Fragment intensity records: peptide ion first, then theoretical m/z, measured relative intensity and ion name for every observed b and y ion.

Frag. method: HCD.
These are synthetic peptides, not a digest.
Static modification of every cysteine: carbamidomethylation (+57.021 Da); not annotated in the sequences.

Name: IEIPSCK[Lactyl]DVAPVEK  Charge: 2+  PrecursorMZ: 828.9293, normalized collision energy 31
-----
x:243.134 rel:100 annotation:b2
x:472.277 rel:35 annotation:y4
x:543.314 rel:15 annotation:y5
x:757.409 rel:9 annotation:y7
x:276.155 rel:8 annotation:y2
x:642.382 rel:7 annotation:y6
x:147.113 rel:6 annotation:y1
x:356.218 rel:6 annotation:b3
x:957.525 rel:6 annotation:y8
x:479.266 rel:3 annotation:y8(2+)
x:375.224 rel:2 annotation:y3
x:557.776 rel:2 annotation:b9(2+)
x:755.877 rel:1 annotation:b13(2+)
x:379.208 rel:1 annotation:y7(2+)
x:540.303 rel:1 annotation:b5
x:1015.477 rel:1 annotation:b8
x:602.798 rel:1 annotation:y10(2+)
-----

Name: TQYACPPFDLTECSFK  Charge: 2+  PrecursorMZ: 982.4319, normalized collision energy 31
-----
x:230.114 rel:100 annotation:b2
x:1340.619 rel:100 annotation:y11
x:393.177 rel:50 annotation:b3
x:464.214 rel:28 annotation:b4
x:1243.566 rel:26 annotation:y10
x:670.813 rel:19 annotation:y11(2+)
x:147.113 rel:19 annotation:y1
x:624.245 rel:18 annotation:b5
x:884.418 rel:13 annotation:y7
x:771.334 rel:13 annotation:y6
x:1500.650 rel:11 annotation:y12
x:541.244 rel:10 annotation:y4
x:999.445 rel:9 annotation:y8
x:1571.687 rel:8 annotation:y13
x:622.287 rel:8 annotation:y10(2+)
x:670.286 rel:5 annotation:y5
x:294.181 rel:4 annotation:y2
x:500.226 rel:2 annotation:y8(2+)
x:1734.750 rel:2 annotation:y14
x:1146.514 rel:1 annotation:y9
x:1294.577 rel:1 annotation:b11
x:818.350 rel:1 annotation:b7
x:1080.446 rel:1 annotation:b9
-----

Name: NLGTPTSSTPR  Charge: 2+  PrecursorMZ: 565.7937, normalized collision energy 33
-----
x:745.384 rel:100 annotation:y7
x:903.453 rel:68 annotation:y9
x:228.134 rel:42 annotation:b2
x:285.156 rel:12 annotation:b3
x:547.283 rel:11 annotation:y5
x:846.432 rel:10 annotation:y8
x:386.203 rel:10 annotation:b4
x:373.196 rel:10 annotation:y7(2+)
x:648.331 rel:8 annotation:y6
x:175.119 rel:8 annotation:y1
x:859.416 rel:5 annotation:b9
x:272.172 rel:4 annotation:y2
x:460.251 rel:3 annotation:y4
x:373.219 rel:1 annotation:y3
x:423.719 rel:1 annotation:y8(2+)
x:671.336 rel:1 annotation:b7
x:483.256 rel:1 annotation:b5
-----

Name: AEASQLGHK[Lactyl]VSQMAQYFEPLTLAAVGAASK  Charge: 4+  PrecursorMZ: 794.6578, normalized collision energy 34
-----
x:794.379 rel:100 annotation:b8
x:674.383 rel:38 annotation:y8
x:603.346 rel:29 annotation:y7
x:433.241 rel:29 annotation:y5
x:888.515 rel:28 annotation:y10
x:1098.652 rel:25 annotation:y12
x:1093.564 rel:22 annotation:b10
x:532.309 rel:21 annotation:y6
x:787.467 rel:19 annotation:y9
x:720.351 rel:15 annotation:b13(2+)
x:201.087 rel:13 annotation:b2
x:994.495 rel:12 annotation:b9
x:755.870 rel:11 annotation:b14(2+)
x:305.182 rel:9 annotation:y3
x:549.830 rel:9 annotation:y12(2+)
x:1308.654 rel:9 annotation:b12
x:1001.599 rel:8 annotation:y11
x:654.831 rel:8 annotation:b12(2+)
x:819.899 rel:8 annotation:b15(2+)
x:147.113 rel:7 annotation:y1
x:1510.732 rel:6 annotation:b14
x:1439.695 rel:6 annotation:b13
x:901.431 rel:5 annotation:b16(2+)
x:234.145 rel:5 annotation:y2
x:547.285 rel:5 annotation:b10(2+)
x:1180.596 rel:5 annotation:b11
x:1227.694 rel:4 annotation:y13
x:376.219 rel:4 annotation:y4
x:1039.486 rel:4 annotation:b18(2+)
x:1638.790 rel:4 annotation:b15
x:272.124 rel:4 annotation:b3
-----

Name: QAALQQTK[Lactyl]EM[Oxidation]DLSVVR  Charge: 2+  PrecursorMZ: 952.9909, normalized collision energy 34
-----
x:271.140 rel:100 annotation:b3
x:175.119 rel:89 annotation:y1
x:200.103 rel:82 annotation:b2
x:573.372 rel:71 annotation:y5
x:1265.641 rel:69 annotation:y10
x:964.477 rel:51 annotation:y8
x:1164.593 rel:47 annotation:y9
x:460.288 rel:42 annotation:y4
x:384.224 rel:38 annotation:b4
x:1521.758 rel:31 annotation:y12
x:274.187 rel:31 annotation:y2
x:1393.699 rel:30 annotation:y11
x:835.434 rel:27 annotation:y7
x:373.256 rel:26 annotation:y3
x:688.399 rel:26 annotation:y6
x:512.283 rel:19 annotation:b5
-----

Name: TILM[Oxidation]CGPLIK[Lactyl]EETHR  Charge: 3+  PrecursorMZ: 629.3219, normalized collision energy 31
-----
x:175.119 rel:100 annotation:y1
x:215.139 rel:70 annotation:b2
x:871.427 rel:54 annotation:y6
x:413.226 rel:48 annotation:y3
x:671.311 rel:37 annotation:y5
x:597.828 rel:23 annotation:y9(2+)
x:626.338 rel:19 annotation:y10(2+)
x:542.268 rel:17 annotation:y4
x:789.363 rel:16 annotation:b7
x:328.223 rel:14 annotation:b3
x:336.159 rel:12 annotation:y5(2+)
x:984.511 rel:11 annotation:y7
x:436.217 rel:9 annotation:y6(2+)
x:787.894 rel:8 annotation:b13(2+)
x:1251.669 rel:6 annotation:y10
x:856.423 rel:5 annotation:b14(2+)
x:475.258 rel:4 annotation:b4
x:608.327 rel:2 annotation:b10(2+)
x:706.354 rel:2 annotation:y11(2+)
x:1194.648 rel:2 annotation:y9
x:271.638 rel:1 annotation:y4(2+)
x:635.289 rel:1 annotation:b5
x:156.593 rel:1 annotation:y2(2+)
-----

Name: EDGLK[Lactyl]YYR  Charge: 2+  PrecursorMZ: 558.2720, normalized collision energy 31
-----
x:501.246 rel:100 annotation:y3
x:701.362 rel:80 annotation:y4
x:338.182 rel:42 annotation:y2
x:175.119 rel:40 annotation:y1
x:871.467 rel:28 annotation:y6
x:302.098 rel:9 annotation:b3
x:814.446 rel:8 annotation:y5
x:245.077 rel:7 annotation:b2
x:986.494 rel:5 annotation:y7
x:407.727 rel:4 annotation:y5(2+)
x:436.237 rel:1 annotation:y6(2+)
x:493.751 rel:1 annotation:y7(2+)
x:615.298 rel:1 annotation:b5
x:778.362 rel:1 annotation:b6
-----

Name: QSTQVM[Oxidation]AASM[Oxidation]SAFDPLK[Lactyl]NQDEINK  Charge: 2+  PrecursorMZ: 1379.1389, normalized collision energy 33
-----
x:1270.664 rel:100 annotation:y10
x:860.411 rel:60 annotation:y7
x:1060.527 rel:43 annotation:y8
x:503.282 rel:30 annotation:y4
x:317.146 rel:30 annotation:b3
x:261.156 rel:28 annotation:y2
x:618.309 rel:27 annotation:y5
-----

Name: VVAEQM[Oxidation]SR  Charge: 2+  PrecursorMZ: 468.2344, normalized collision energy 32
-----
x:737.325 rel:100 annotation:y6
x:199.144 rel:49 annotation:b2
x:537.245 rel:24 annotation:y4
x:666.288 rel:19 annotation:y5
x:674.318 rel:16 annotation:b6
x:836.393 rel:10 annotation:y7
x:409.186 rel:7 annotation:y3
x:175.119 rel:6 annotation:y1
x:418.700 rel:5 annotation:y7(2+)
x:262.151 rel:5 annotation:y2
x:270.181 rel:5 annotation:b3
x:369.166 rel:4 annotation:y6(2+)
x:269.126 rel:2 annotation:y4(2+)
x:333.647 rel:1 annotation:y5(2+)
x:527.282 rel:1 annotation:b5
-----

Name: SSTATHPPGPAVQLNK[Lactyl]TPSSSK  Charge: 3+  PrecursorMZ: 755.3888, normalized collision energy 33
-----
x:505.262 rel:100 annotation:y5
x:1004.480 rel:62 annotation:b11
x:920.468 rel:58 annotation:y8
x:606.309 rel:45 annotation:y6
x:1103.548 rel:41 annotation:b12
x:1033.552 rel:40 annotation:y9
x:806.425 rel:24 annotation:y7
x:1161.611 rel:21 annotation:y10
x:1231.607 rel:20 annotation:b13
x:836.390 rel:20 annotation:b9
x:585.263 rel:14 annotation:b6
x:147.113 rel:12 annotation:y1
x:321.177 rel:11 annotation:y3
x:840.452 rel:11 annotation:y16(2+)
x:234.145 rel:10 annotation:y2
x:175.071 rel:9 annotation:b2
x:502.743 rel:8 annotation:b11(2+)
x:552.278 rel:7 annotation:b12(2+)
x:408.209 rel:6 annotation:y4
x:682.315 rel:5 annotation:b7
x:829.928 rel:5 annotation:b16(2+)
x:1260.679 rel:5 annotation:y11
x:460.738 rel:4 annotation:y8(2+)
x:1045.547 rel:3 annotation:y20(2+)
x:1344.691 rel:3 annotation:b14
x:276.119 rel:3 annotation:b3
x:1458.734 rel:3 annotation:b15
x:467.225 rel:2 annotation:b10(2+)
x:517.280 rel:2 annotation:y9(2+)
x:161.092 rel:1 annotation:y3(2+)
-----

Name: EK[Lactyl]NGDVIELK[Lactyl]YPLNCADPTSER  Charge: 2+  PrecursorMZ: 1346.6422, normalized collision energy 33
-----
x:589.294 rel:100 annotation:y5
x:175.119 rel:7 annotation:y1
x:616.257 rel:7 annotation:b5
x:715.326 rel:7 annotation:b6
x:330.166 rel:6 annotation:b2
-----

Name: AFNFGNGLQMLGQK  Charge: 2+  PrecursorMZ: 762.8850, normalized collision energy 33
-----
x:1045.546 rel:100 annotation:y10
x:219.113 rel:84 annotation:b2
x:332.193 rel:72 annotation:y3
x:576.317 rel:51 annotation:y5
x:333.156 rel:50 annotation:b3
x:874.482 rel:45 annotation:y8
x:445.277 rel:41 annotation:y4
x:147.113 rel:35 annotation:y1
x:988.524 rel:33 annotation:y9
x:1192.614 rel:30 annotation:y11
x:704.376 rel:29 annotation:y6
x:1306.657 rel:19 annotation:y12
x:480.224 rel:7 annotation:b4
-----